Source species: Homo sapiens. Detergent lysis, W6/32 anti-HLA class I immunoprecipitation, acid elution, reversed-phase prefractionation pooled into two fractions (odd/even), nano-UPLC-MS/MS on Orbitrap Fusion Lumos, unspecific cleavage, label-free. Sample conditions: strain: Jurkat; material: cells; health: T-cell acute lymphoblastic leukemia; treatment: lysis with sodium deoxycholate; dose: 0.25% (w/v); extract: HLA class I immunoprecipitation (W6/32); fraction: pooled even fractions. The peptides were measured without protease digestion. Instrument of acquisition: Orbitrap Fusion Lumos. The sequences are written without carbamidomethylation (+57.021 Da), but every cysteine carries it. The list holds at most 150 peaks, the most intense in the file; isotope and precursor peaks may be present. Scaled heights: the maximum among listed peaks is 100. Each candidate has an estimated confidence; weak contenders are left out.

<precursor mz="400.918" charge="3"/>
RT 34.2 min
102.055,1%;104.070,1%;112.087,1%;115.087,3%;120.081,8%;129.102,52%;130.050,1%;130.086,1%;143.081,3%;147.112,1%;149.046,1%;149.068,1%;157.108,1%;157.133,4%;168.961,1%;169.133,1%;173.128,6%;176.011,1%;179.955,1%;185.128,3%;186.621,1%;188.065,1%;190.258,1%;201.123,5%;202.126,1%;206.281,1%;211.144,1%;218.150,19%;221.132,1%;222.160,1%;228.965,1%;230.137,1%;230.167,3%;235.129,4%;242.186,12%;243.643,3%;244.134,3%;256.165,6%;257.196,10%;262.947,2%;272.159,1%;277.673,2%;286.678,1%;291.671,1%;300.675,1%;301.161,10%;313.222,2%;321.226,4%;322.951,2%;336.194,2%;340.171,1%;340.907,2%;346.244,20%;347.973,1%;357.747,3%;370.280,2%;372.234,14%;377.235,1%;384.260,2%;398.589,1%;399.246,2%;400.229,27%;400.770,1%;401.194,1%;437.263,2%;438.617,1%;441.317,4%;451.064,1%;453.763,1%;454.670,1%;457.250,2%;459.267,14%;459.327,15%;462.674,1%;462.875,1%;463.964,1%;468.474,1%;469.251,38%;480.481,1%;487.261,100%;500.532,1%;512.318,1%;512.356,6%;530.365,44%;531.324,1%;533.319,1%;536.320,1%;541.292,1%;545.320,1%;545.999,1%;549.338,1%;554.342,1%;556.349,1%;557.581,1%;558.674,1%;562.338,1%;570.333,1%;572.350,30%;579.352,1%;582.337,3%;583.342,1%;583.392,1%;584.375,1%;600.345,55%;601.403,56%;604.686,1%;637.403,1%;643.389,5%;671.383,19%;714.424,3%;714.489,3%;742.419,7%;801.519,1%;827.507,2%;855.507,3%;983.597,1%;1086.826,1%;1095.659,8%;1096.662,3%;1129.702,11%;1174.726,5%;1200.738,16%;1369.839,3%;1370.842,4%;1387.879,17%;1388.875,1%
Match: RSGVSLAALKKA
Confidence in the match: 0.99
Intensity explained: 70%
Cleavages seen: 9 of 11
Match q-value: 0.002
Order not fixed by the main ion series: R1-G3
Fragment assignments: Imm-R-NH3 112.087 | internal-AA-CO 115.087 | internal-AA 143.081 | internal-LA-CO 157.133 | internal-LA 185.128 | y2-NH3 201.123 | y2-NH3 13C 202.126 | y2 218.150 | y4++ 230.167 | b5-H2O++ 235.129 | internal-LK 242.186 | b5++ 244.134 | internal-LAA 256.165 | internal-KK 257.196 | internal-SLA 272.159 | b6-H2O++ 291.671 | b6++ 300.675 | b3 301.161 | internal-ALK 313.222 | b7++ 336.194 | y3 346.244 | y7++ 357.747 | internal-LKK 370.280 | internal-AALK 384.260 | y4-H2O 441.317 | a5 459.267 | y4 459.327 | b5-H2O 469.251 | b5 487.261 | y5 530.365 | b11++ 556.349 | a6 572.350 | b6-H2O 582.337 | b6-H2O 13C 583.342 | y6-NH3 584.375 | b6 600.345 | y6 601.403 | a7 643.389 | b7 671.383 | a8 714.424 | y7 714.489 | b8 742.419 | y8 801.519 | a9 827.507 | b9 855.507 | b10 983.597 | precursor 1200.738